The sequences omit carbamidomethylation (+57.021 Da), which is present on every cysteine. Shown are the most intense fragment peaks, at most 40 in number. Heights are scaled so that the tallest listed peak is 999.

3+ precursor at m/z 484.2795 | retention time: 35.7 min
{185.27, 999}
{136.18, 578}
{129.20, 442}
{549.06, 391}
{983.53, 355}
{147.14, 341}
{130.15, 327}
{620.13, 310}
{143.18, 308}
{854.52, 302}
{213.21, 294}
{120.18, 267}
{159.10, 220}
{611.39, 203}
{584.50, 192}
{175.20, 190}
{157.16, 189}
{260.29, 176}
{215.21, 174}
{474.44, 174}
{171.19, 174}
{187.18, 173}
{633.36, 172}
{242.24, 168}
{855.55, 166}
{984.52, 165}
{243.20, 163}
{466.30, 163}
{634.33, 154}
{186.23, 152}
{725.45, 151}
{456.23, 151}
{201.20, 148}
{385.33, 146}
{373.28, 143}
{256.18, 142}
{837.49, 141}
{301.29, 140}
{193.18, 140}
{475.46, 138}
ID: IVAALEENHTLLK [very strong]
PTMs: none
Calculated monoisotopic mass: 1449.8191 Da
Error: -1.7 ppm
Matched intensity: 57%
Cleavages seen: 11 of 12
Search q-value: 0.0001
Observed mass: 1449.817 Da
Order taken from the database: I1-V2
Peaks accounted for:
y1: 147.14
y2: 260.29
y3: 373.28
y3 2+: 187.18
y4: 474.44
y5: 611.39
y6: 725.45
y7: 854.52
y8: 983.53
y9 2+: 549.06
y10 2+: 584.50
y11 2+: 620.13
b2: 213.21
y1-H2O: 129.20
y2-H2O: 242.24
y7-NH3: 837.49
a2: 185.27
a3: 256.18
y7 isotope: 855.55
y8 isotope: 984.52

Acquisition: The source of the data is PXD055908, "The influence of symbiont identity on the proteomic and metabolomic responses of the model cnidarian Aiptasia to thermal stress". Sample source (organism): Exaiptasia diaphana. Experimental condition: material: host tissue fraction (symbionts removed). Proteins were proteolysed with trypsin. Peptides were fragmented with HCD and the spectra were recorded on Orbitrap Fusion Lumos. Expect fragment mass errors of up to 0.5 m/z.